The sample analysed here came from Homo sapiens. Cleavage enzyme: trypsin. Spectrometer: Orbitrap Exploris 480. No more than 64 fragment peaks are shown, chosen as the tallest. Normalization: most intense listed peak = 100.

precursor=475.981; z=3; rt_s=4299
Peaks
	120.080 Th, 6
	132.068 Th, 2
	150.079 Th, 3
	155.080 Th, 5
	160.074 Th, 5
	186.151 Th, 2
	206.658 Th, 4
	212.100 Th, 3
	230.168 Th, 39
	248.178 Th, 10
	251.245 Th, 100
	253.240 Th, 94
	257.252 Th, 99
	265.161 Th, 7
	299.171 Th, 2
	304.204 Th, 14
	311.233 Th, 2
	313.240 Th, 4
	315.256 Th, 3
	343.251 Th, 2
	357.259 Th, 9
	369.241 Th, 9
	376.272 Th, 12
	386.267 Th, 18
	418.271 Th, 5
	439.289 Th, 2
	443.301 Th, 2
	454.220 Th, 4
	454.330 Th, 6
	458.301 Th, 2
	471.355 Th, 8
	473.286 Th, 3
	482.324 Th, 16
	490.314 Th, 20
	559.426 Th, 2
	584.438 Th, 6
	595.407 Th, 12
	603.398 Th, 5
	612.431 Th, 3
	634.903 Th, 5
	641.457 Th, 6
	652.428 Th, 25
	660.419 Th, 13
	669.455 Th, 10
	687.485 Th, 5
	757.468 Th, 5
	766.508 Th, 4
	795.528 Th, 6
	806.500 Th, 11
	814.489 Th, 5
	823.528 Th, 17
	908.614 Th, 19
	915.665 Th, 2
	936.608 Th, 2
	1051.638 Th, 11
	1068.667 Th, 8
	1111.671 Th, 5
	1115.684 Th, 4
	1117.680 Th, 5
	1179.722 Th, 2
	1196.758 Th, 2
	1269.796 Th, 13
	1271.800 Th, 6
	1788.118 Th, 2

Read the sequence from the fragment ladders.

The precursor m/z of 475.981 at charge 3+ translates to a neutral mass of 1424.921 Da.

Beginning at water plus a proton (19.018), read the y ions from the C-terminus:
y1 376.272: +357.254 = K(+229.16)
y2 490.314: +114.042 = N
y3 603.398: +113.084 = L/I
y4 660.419: +57.021 = G
y5 757.468: +97.049 = P
y6 814.489: +57.021 = G
Gap between the last y ion and the whole peptide (MH+): 611.44 = residues left unassigned

b ladder (N-terminus first), start = proton (1.007):
b1 386.267: +385.260 = R with the terminal +229.16
b3 612.431: +226.164 = possibly L/I + L/I
b4 669.455: +57.024 = G
b5 766.508: +97.053 = P
b6 823.528: +57.020 = G
b7 936.608: +113.080 = L/I
What remains between the final b ion and the whole peptide (MH+, less water)? 471.31 = tentatively K(+229.16) + N, order unknown

These steps get as far as [TMT6plex]-R[226.164]GPGLNK[TMT6plex], leaving the gaps open. Any L could be I.

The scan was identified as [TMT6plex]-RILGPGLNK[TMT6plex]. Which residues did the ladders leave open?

Gap 226.164 -> IL (226.168)
Total: 1424.923 Da calculated, 1424.921 Da from the precursor.

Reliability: confident, 99%
Peaks accounted for:
mz,ion
230.168,intact tag
652.428,b4-NH3
490.314,y2
908.614,a7
386.267,b1
823.528,b6
482.324,b2-NH3
660.419,y4
376.272,y1
595.407,b3-NH3
806.500,b6-NH3
669.455,b4
471.355,a2
795.528,a6
641.457,a4
584.438,a3
603.398,y3
757.468,y5
814.489,y6
766.508,b5
612.431,b3
473.286,y2-NH3
212.100,internal GPG
936.608,b7